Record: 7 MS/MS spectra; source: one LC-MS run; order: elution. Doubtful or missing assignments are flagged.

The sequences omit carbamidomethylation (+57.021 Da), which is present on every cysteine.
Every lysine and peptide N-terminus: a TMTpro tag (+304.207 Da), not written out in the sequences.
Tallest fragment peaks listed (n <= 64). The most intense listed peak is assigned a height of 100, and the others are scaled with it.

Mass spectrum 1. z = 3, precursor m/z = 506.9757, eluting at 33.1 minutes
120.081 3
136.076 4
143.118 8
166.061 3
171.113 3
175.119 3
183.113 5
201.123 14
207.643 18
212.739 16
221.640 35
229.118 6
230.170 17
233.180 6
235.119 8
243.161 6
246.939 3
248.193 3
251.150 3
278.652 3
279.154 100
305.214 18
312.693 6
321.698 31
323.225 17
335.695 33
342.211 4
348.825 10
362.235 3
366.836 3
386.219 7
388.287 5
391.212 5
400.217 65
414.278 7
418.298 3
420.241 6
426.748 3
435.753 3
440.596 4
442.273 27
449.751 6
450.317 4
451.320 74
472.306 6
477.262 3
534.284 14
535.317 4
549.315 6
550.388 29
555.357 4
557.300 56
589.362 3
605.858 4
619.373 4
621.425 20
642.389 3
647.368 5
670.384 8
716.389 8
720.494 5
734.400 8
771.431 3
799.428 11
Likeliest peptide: HDLEVAVK [0.99]
Precursor mass error: -0.7 ppm
Residues the ladder does not order: none
Annotation: 143.118 internal-VA-CO, 171.113 internal-VA, 201.123 internal-DL-CO, 221.640 b1 2+, 229.118 internal-DL, 279.154 b2 2+, 305.214 cleaved tag, 335.695 b3 2+, 391.212 b4-H2O 2+, 400.217 b4 2+, 414.278 a1, 442.273 b1, 449.751 b5 2+, 451.320 y1, 550.388 y2, 557.300 b2, 621.425 y3, 642.389 a3, 670.384 b3, 720.494 y4, 771.431 a4, 799.428 b4

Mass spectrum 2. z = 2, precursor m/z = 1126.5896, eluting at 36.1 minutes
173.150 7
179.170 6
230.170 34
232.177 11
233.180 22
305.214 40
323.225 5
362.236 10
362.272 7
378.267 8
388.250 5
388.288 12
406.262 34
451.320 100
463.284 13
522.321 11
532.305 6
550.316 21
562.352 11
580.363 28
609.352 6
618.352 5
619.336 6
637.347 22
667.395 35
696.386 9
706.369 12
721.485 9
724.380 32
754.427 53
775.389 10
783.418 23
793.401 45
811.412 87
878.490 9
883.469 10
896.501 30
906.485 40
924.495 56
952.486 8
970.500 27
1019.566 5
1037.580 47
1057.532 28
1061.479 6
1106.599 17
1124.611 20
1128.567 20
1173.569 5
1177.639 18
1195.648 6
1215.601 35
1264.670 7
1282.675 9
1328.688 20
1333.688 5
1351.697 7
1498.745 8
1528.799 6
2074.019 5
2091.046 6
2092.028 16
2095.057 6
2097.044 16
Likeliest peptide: TGSSSSILSASSESSEK [0.99]
Precursor mass error: -1.3 ppm
Residues the ladder does not order: none
Annotation: 305.214 cleaved tag, 378.267 a1, 406.262 b1, 451.320 y1, 463.284 b2, 522.321 a3, 532.305 b3-H2O, 550.316 b3, 562.352 y2-H2O, 580.363 y2, 609.352 a4, 619.336 b4-H2O, 637.347 b4, 667.395 y3, 696.386 a5, 706.369 b5-H2O, 724.380 b5, 754.427 y4, 783.418 a6, 793.401 b6-H2O, 811.412 b6, 883.469 y5, 896.501 a7, 906.485 b7-H2O, 924.495 b7, 952.486 y6-H2O, 970.500 y6, 1019.566 b8-H2O, 1037.580 b8, 1057.532 y7, 1106.599 b9-H2O, 1124.611 b9, 1128.567 y8, 1177.639 b10-H2O, 1195.648 b10, 1215.601 y9, 1264.670 b11-H2O, 1282.675 b11, 1328.688 y10, 1351.697 b12-H2O, 1498.745 b13, 1528.799 y12

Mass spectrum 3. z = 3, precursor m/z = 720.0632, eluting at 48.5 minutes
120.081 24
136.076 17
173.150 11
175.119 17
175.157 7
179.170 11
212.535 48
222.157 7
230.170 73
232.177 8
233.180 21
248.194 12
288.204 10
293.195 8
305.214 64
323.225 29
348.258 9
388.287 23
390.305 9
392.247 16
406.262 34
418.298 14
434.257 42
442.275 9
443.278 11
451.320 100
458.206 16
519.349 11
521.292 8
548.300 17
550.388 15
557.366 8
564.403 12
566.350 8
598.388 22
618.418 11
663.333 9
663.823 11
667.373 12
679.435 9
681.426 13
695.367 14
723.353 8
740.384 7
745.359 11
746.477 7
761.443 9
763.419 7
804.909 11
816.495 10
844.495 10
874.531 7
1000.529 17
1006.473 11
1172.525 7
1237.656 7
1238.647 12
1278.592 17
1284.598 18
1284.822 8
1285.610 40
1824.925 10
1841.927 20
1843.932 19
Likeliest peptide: TLEDRFFEHEVK [0.99]
Precursor mass error: -1.7 ppm
Residues the ladder does not order: E3-D4, R5-E8
Annotation: 120.081 F immonium, 305.214 cleaved tag, 406.262 b1, 451.320 y1, 519.349 b2, 550.388 y2, 679.435 y3, 740.384 b9 2+, 763.419 b4, 804.909 b10 2+, 816.495 y4

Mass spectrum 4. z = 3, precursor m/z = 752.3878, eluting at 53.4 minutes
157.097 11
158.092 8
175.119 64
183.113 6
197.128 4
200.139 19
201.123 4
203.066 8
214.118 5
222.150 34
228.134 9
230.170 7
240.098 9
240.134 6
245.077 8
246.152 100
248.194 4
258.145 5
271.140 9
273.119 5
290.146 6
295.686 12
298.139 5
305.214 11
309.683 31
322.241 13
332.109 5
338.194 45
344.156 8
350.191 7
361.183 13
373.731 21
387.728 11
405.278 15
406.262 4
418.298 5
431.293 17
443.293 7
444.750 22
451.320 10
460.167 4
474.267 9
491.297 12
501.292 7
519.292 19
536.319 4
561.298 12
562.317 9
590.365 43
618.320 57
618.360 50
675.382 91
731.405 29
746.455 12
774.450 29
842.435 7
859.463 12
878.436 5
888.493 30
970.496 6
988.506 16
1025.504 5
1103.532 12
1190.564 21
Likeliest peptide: M[+15.9949]MVGVNISDEQLGSIADR [0.60]; alternatively MM[+15.9949]VGVNISDEQLGSIADR [0.30]
Annotation under the best match: 158.092 y1-NH3, 175.119 y1, 240.134 internal-LGS-H2O, 258.145 internal-LGS, 271.140 internal-GVN, 273.119 y2-NH3, 290.146 y2, 305.214 cleaved tag, 332.109 internal-SDE, 344.156 y3-NH3, 361.183 y3, 460.167 internal-SDEQ, 474.267 y4, 519.292 b2-CH4SO, 561.298 y5, 618.320 y6, 618.360 b3-CH4SO, 675.382 b4-CH4SO, 731.405 y7, 774.450 b5-CH4SO, 842.435 y8-NH3, 859.463 y8, 888.493 b6-CH4SO, 970.496 y9-H2O, 988.506 y9, 1103.532 y10, 1190.564 y11

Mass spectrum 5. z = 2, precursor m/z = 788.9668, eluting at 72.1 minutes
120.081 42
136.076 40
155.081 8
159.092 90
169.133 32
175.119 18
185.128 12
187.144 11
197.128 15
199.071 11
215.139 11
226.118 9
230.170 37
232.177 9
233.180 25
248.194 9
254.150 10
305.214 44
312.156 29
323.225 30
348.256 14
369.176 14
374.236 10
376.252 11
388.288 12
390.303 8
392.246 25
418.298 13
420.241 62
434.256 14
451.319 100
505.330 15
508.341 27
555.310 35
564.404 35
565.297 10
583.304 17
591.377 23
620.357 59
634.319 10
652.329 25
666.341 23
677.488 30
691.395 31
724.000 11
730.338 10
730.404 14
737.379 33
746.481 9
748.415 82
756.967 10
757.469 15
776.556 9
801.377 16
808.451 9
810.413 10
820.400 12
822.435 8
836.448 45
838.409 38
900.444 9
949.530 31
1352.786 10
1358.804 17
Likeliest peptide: DYM[+15.9949]AVLIK [0.99]
Precursor mass error: -0.1 ppm
Residues the ladder does not order: none
Annotation: 136.076 Y immonium, 305.214 cleaved tag, 392.246 a1, 420.241 b1, 451.319 y1, 555.310 a2, 564.404 y2, 565.297 b2-H2O, 583.304 b2, 666.341 b3-CH4SO, 677.488 y3, 730.338 b3, 737.379 b4-CH4SO, 756.967 precursor-CH4SO 2+, 757.469 precursor-CH4SO 2+ isotope, 776.556 y4, 801.377 b4, 836.448 b5-CH4SO, 900.444 b5, 949.530 b6-CH4SO

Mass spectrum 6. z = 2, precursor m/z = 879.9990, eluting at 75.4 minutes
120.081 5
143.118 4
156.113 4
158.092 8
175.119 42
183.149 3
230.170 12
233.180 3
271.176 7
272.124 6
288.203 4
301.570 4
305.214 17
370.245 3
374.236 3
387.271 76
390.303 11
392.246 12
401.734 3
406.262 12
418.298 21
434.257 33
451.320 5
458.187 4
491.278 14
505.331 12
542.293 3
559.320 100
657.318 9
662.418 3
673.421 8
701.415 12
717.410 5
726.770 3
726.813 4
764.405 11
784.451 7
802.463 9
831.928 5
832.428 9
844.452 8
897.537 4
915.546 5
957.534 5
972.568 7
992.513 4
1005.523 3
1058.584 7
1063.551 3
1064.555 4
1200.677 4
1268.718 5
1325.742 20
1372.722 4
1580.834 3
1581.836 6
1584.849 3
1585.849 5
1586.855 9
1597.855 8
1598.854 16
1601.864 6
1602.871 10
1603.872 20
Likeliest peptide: EGPLTLGLDGDVLR [0.99]
Precursor mass error: -0.8 ppm
Residues the ladder does not order: P3-L4, L8-D9, G10-D11
Annotation: 158.092 y1-NH3, 175.119 y1, 271.176 y2-NH3, 272.124 internal-GDV, 288.203 y2, 305.214 cleaved tag, 370.245 y3-NH3, 387.271 y3, 406.262 a1, 434.257 b1, 491.278 b2, 542.293 y5-NH3, 559.320 y5, 657.318 y6-NH3, 673.421 a4, 701.415 b4, 784.451 b5-H2O, 802.463 b5, 844.452 y8, 897.537 b6-H2O, 915.546 b6, 957.534 y9, 972.568 b7, 1058.584 y10, 1200.677 b9, 1268.718 y12, 1325.742 y13, 1372.722 b11

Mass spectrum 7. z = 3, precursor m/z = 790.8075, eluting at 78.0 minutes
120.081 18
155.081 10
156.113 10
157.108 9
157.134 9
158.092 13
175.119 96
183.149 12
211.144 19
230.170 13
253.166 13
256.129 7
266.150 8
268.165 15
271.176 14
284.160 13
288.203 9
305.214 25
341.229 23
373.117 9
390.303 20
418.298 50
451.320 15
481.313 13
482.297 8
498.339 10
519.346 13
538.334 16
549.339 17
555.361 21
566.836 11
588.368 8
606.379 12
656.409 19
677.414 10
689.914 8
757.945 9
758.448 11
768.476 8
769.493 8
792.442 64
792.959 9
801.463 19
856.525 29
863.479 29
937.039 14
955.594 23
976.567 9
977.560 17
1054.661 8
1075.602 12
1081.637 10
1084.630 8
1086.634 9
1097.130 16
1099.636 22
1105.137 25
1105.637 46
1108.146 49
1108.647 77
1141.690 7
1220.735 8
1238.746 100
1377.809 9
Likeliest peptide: LTSADALRPSVVSITGPLIR [0.99]
Precursor mass error: +1.7 ppm
Residues the ladder does not order: P17-L18
Annotation: 155.081 internal-GP, 157.108 y1-H2O, 158.092 y1-NH3, 175.119 y1, 183.149 internal-PL-CO, 211.144 internal-PL, 256.129 internal-TGP, 266.150 internal-PSV-H2O, 268.165 internal-GPL, 271.176 y2-NH3, 284.160 internal-PSV, 288.203 y2, 305.214 cleaved tag, 341.229 internal-ALR, 390.303 a1, 418.298 b1, 481.313 y4-NH3, 498.339 y4, 519.346 b2, 538.334 y5-NH3, 555.361 y5, 566.836 b8 2+, 588.368 b3-H2O, 606.379 b3, 656.409 y6, 677.414 b4, 757.945 b12 2+, 758.448 b12 2+ isotope, 769.493 y7, 792.442 b5, 801.463 b13 2+, 856.525 y8, 863.479 b6, 937.039 b16 2+, 955.594 y9, 976.567 b7, 1054.661 y10, 1141.690 y11, 1220.735 y12-H2O, 1238.746 y12, 1377.809 y13-NH3

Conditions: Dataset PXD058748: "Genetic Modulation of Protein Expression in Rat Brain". Taxon: Rattus norvegicus. Recorded for this sample: material: whole brain. Proteolysis: trypsin. Peptides were fragmented with HCD and the spectra were recorded on Orbitrap Fusion.